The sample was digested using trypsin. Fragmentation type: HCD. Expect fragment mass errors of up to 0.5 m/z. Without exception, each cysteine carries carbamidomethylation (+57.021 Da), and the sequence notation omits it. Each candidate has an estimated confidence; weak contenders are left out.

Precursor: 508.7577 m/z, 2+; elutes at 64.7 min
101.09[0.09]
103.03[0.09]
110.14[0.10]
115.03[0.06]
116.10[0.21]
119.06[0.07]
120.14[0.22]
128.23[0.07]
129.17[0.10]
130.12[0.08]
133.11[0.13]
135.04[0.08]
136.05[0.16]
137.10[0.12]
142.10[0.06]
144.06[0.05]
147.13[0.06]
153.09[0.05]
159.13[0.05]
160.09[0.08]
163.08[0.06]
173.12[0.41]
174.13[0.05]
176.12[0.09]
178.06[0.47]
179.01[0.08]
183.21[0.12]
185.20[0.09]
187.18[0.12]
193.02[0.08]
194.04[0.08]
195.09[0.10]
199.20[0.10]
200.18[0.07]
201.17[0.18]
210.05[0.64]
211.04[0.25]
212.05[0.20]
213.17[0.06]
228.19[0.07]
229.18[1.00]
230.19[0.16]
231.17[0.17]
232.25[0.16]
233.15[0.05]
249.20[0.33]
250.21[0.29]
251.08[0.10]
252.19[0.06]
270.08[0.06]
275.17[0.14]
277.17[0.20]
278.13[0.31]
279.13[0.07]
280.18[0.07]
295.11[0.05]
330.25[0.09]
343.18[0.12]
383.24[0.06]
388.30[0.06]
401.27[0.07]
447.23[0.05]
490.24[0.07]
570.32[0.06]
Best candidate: TVEACNLPI - 0.95
Precursor error: +0.0 ppm; Bond coverage: 4 of 8; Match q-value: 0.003; Measured neutral mass: 1015.501 Da; Order not fixed by the main ion series: T1-V2, C5-L7, P8-I9
Assigned peaks: a2 173.12; b2-H2O 183.21; b2 201.17; y2 229.18; b3 330.25; b4-H2O 383.24; b4 401.27